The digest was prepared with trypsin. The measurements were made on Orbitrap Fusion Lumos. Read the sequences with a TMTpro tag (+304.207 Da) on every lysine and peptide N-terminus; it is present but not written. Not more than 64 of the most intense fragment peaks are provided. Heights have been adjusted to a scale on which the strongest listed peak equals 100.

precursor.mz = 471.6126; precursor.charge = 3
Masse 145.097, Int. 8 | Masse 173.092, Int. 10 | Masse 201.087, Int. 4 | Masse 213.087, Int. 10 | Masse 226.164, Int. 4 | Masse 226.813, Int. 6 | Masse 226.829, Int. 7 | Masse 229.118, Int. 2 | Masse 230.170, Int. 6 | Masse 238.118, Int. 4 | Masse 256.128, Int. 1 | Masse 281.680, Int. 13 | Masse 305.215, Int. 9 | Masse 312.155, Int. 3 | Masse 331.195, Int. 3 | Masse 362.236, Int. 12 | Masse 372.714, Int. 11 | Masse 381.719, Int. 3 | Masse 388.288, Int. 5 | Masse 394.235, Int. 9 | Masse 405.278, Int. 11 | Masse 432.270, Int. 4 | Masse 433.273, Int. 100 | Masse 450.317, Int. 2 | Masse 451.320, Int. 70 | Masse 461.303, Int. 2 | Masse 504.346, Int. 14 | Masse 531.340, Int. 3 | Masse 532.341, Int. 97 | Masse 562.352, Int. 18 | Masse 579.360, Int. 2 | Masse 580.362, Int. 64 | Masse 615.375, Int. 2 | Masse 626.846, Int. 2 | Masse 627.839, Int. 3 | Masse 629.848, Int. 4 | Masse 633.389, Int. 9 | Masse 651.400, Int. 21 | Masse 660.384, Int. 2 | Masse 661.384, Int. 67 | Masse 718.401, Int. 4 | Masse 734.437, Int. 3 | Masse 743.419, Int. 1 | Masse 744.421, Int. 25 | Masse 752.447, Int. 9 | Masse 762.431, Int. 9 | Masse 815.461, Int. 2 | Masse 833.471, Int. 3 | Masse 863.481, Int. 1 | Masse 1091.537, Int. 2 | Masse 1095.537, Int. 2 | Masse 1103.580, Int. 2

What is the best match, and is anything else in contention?
1. GAVETAEK | confident, 99%

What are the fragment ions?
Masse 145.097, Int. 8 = internal-TA-CO | Masse 173.092, Int. 10 = internal-TA | Masse 201.087, Int. 4 = internal-AE | Masse 213.087, Int. 10 = ? | Masse 226.164, Int. 4 = y1++ | Masse 226.813, Int. 6 = ? | Masse 226.829, Int. 7 = ? | Masse 229.118, Int. 2 = internal-VE | Masse 230.170, Int. 6 = ? | Masse 238.118, Int. 4 = ? | Masse 256.128, Int. 1 = ? | Masse 281.680, Int. 13 = y2-H2O++ | Masse 305.215, Int. 9 = tag ion | Masse 312.155, Int. 3 = ? | Masse 331.195, Int. 3 = ? | Masse 362.236, Int. 12 = b1 | Masse 372.714, Int. 11 = ? | Masse 381.719, Int. 3 = ? | Masse 388.288, Int. 5 = ? | Masse 394.235, Int. 9 = ? | Masse 405.278, Int. 11 = a2 | Masse 432.270, Int. 4 = ? | Masse 433.273, Int. 100 = b2 | Masse 450.317, Int. 2 = ? | Masse 451.320, Int. 70 = y1 | Masse 461.303, Int. 2 = ? | Masse 504.346, Int. 14 = a3 | Masse 531.340, Int. 3 = ? | Masse 532.341, Int. 97 = b3 | Masse 562.352, Int. 18 = y2-H2O | Masse 579.360, Int. 2 = ? | Masse 580.362, Int. 64 = y2 | Masse 615.375, Int. 2 = ? | Masse 626.846, Int. 2 = ? | Masse 627.839, Int. 3 = ? | Masse 629.848, Int. 4 = ? | Masse 633.389, Int. 9 = y3-H2O | Masse 651.400, Int. 21 = y3 | Masse 660.384, Int. 2 = ? | Masse 661.384, Int. 67 = b4 | Masse 718.401, Int. 4 = ? | Masse 734.437, Int. 3 = y4-H2O | Masse 743.419, Int. 1 = ? | Masse 744.421, Int. 25 = b5-H2O | Masse 752.447, Int. 9 = y4 | Masse 762.431, Int. 9 = b5 | Masse 815.461, Int. 2 = b6-H2O | Masse 833.471, Int. 3 = b6 | Masse 863.481, Int. 1 = y5-H2O | Masse 1091.537, Int. 2 = ? | Masse 1095.537, Int. 2 = ? | Masse 1103.580, Int. 2 = ?

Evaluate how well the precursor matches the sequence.
-0.6 ppm, based on a calculated m/z of 471.6129.

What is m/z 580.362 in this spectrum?
Peak m/z 580.362 -> y2: the last 2 residues (EK), charge 1+.

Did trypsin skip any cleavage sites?
Zero.

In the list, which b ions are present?
b1, b2, b3, b4, b5 and b6.